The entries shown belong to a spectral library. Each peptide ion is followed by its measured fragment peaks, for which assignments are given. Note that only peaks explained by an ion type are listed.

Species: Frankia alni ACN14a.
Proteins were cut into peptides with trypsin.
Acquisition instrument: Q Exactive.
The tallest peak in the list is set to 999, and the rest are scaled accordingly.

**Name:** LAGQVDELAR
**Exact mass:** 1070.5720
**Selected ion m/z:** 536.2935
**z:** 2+
Peak m/z | intensity | label
----- | ----- | -----
84.045 | 46 | imm(E-H2O)
86.097 | 999 | imm(L/I)
101.071 | 125 | imm(Q)
102.055 | 17 | imm(E)
129.066 | 92 | int AG
157.134 | 746 | a2+
158.092 | 41 | y1-NH3+
175.119 | 238 | y1+
185.129 | 579 | b2+
186.088 | 238 | int GQ
229.128 | 33 | y2-NH3+
242.150 | 90 | b3+
245.076 | 35 | int DE
246.156 | 85 | y2+
257.124 | 118 | int AGQ
285.156 | 27 | int GQV
342.214 | 31 | y3-NH3+
356.192 | 15 | int AGQV
358.161 | 16 | int DEL
359.240 | 126 | y3+
370.208 | 73 | b4+
406.715 | 75 | y7-H2O++
435.717 | 27 | y8-NH3++
470.270 | 40 | y4-H2O+
488.283 | 273 | y4+
603.310 | 501 | y5+
685.351 | 15 | y6-NH3+
702.379 | 555 | y6+
813.408 | 41 | y7-NH3+
830.436 | 83 | y7+
870.437 | 66 | y8-NH3+
887.458 | 756 | y8+
941.471 | 15 | y9-NH3+
958.497 | 285 | y9+
END
Match confidence: 0.99

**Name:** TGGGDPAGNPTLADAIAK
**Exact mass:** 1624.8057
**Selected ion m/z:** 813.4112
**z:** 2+
Peak m/z | intensity | label
----- | ----- | -----
115.050 | 28 | int GG
129.102 | 152 | y1-H2O+
130.086 | 50 | y1-NH3+
131.082 | 58 | a2+
141.102 | 141 | int PA-CO
147.113 | 113 | y1+
159.077 | 204 | b2+
169.097 | 194 | int PA
172.072 | 34 | int GN
198.087 | 43 | b3-H2O+
200.139 | 34 | y2-H2O+
216.098 | 88 | b3+
218.150 | 228 | y2+
226.119 | 87 | int PAG
230.077 | 97 | int GGD
273.120 | 64 | b4+
284.124 | 26 | int DPA
287.099 | 179 | int GGGD
331.234 | 67 | y3+
340.161 | 301 | int PAGN
370.135 | 203 | b5-H2O+
371.193 | 26 | int LADA
383.228 | 29 | int PTLA
388.146 | 512 | b5+
402.271 | 167 | y4+
450.264 | 75 | y9++
467.191 | 29 | b6-H2O+
498.257 | 84 | int PTLAD
517.299 | 116 | y5+
538.223 | 70 | b7-H2O+
556.236 | 140 | b7+
588.336 | 173 | y6+
595.246 | 57 | b8-H2O+
610.835 | 32 | y13-H2O++
613.257 | 70 | b8+
619.841 | 447 | y13++
701.422 | 88 | y7+
709.291 | 48 | b9-H2O+
710.274 | 158 | b9-NH3+
727.301 | 148 | b9+
802.469 | 73 | y8+
881.507 | 45 | y9-H2O+
899.520 | 999 | y9+
1013.566 | 136 | y10+
1070.585 | 319 | y11+
1141.622 | 137 | y12+
1220.664 | 30 | y13-H2O+
1238.676 | 550 | y13+
END
Match confidence: 0.99